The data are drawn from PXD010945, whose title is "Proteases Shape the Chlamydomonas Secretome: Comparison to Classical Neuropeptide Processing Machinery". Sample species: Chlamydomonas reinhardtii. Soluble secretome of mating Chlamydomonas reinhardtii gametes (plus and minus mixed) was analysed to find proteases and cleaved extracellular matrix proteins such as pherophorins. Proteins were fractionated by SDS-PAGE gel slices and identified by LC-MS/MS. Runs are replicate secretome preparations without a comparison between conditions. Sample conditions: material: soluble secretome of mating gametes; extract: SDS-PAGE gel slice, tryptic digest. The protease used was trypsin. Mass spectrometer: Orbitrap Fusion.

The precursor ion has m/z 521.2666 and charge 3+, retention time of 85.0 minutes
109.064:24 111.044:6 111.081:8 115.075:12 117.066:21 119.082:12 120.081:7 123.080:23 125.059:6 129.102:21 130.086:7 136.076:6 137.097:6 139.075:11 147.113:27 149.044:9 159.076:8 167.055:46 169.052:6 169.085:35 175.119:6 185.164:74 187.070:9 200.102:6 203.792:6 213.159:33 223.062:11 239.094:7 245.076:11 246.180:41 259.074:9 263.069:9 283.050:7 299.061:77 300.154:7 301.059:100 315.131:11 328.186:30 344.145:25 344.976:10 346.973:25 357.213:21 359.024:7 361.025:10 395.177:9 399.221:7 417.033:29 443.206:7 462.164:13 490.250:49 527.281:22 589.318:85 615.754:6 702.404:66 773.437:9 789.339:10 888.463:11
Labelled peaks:
147.113 → y1 +K
246.180 → y2 +V
490.250 → y4 +DE
589.318 → y5 +V
702.404 → y6 +L
773.437 → y7 +A
888.463 → y8 +D
213.159 → b2 +VL
328.186 → b3 +D
399.221 → b4 +A
527.281 → b5 +Q
789.339 → b7 +M[Oxidation]D
129.102 → y1-18
130.086 → y1-17
357.213 → y3-18
185.164 → a2
159.076 → internal DA-28
187.070 → internal DA
200.102 → internal AQ
245.076 → internal DE
263.069 → internal M[Oxidation]D
300.154 → internal LDA
315.131 → internal DAQ
344.145 → internal VDE
462.164 → internal DAQM[Oxidation]
Possible sequences:
1. VLDAQM[Oxidation]DALVDEVK (confidence 99%)
Formula: C66H112N16O25S
Matched intensity: 52%
Bond coverage: 11 of 13
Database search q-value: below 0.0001
Neutral mass: 1560.778 Da
Residues whose order the peaks leave open: V1-L2, D11-E12